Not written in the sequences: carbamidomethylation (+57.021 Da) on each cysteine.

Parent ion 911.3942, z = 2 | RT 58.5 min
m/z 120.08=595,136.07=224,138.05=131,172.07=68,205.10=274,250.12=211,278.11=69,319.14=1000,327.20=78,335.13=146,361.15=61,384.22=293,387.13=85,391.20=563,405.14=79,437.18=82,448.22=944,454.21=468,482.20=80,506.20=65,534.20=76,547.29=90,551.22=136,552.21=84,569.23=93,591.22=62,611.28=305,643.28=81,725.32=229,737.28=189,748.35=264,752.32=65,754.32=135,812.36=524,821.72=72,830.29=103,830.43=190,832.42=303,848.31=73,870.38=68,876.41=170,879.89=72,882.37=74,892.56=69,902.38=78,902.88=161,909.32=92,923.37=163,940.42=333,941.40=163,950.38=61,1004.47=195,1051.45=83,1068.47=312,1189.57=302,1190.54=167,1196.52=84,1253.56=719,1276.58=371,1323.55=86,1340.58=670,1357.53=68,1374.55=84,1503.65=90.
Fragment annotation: b3 (319.14); y4 (448.22); y11 (1253.56); y12 (1340.58); Imm-F (120.08); y3 (391.20); y7 (812.36); a4 (454.21); y8 (940.42); y9 (1068.47); y5 (611.28); y4-64 (384.22); b2 (205.10); y7-64 (748.35); y6 (725.32); Imm-Y (136.07); int(NY-28) (250.12); y9-64 (1004.47); b7-17 (737.28); y8-64 (876.41); parent-17^2 (902.88); int(GNY) (335.13); b5-18 (551.22); b7 (754.32); b5 (569.23); y13 (1503.65); y5-64 (547.29); y12-17 (1323.55); y10 (1196.52); b5-17 (552.21); b12 (1374.55); y9-17 (1051.45); b4 (482.20); y3-64 (327.20); parent-18^2 (902.38); b8 (882.37); int(NY) (278.11); int(GN) (172.07); b12-17 (1357.53); y13^2 (752.32)
Rank 1: FGNYSGQQQSNYGPM[Oxidation]K (99%)
Modified residues: oxidation on M15 | Matched intensity: 78% | Bond coverage: 12 of 15 | Species: Homo sapiens | Residues the ladder does not order: F1-G2, P14-K16

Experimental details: The biological source of the sample is Homo sapiens. Acquired with HCD fragmentation.